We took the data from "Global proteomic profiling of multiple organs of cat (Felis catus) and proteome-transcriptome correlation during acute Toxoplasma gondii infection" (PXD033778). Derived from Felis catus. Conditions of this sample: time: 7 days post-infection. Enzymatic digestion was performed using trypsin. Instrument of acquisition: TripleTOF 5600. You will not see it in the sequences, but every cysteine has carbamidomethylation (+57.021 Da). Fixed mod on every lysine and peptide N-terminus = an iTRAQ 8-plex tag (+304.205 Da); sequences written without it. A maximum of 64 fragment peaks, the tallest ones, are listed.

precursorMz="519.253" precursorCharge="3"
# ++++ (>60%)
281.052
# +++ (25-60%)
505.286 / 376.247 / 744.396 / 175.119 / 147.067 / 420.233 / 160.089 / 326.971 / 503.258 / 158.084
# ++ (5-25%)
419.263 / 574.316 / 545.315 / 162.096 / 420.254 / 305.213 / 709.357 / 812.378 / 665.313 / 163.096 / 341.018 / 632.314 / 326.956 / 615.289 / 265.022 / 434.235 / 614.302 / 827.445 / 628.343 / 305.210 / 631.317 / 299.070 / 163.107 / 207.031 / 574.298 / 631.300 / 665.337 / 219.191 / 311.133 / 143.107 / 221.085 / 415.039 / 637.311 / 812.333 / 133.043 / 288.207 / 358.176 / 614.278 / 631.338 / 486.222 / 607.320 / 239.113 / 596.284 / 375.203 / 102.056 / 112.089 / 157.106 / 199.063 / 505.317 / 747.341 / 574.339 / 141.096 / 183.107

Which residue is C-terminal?
Residue: arginine (R).

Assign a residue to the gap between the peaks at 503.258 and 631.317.
The spacing comes out at 128.059. That corresponds to glutamine (Q), residue mass 128.059.

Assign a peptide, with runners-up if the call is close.
- AECM[+15.9949]LQQAER (confidence 0.99)

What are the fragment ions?
175.12 is y1 | 375.20 is y3 | 503.26 is y4 | 631.32 is y5 | 744.40 is y6 | 376.25 is b1 | 505.29 is b2 | 665.31 is b3 | 358.18 is y3-NH3 | 486.22 is y4-NH3 | 614.28 is y5-NH3 | 102.06 is immonium E | 133.04 is immonium C(cam) | 305.21 is cleaved tag

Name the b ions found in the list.
b1, b2 and b3.

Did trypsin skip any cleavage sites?
There are none.

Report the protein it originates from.
Lymphocyte cytosolic protein 1 (LCP1, A0ABI7ZKA3), residues 458 to 467.

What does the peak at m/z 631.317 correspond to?
You are looking at y5 at m/z 631.317, which corresponds to the last 5 residues (QQAER), charge 1+.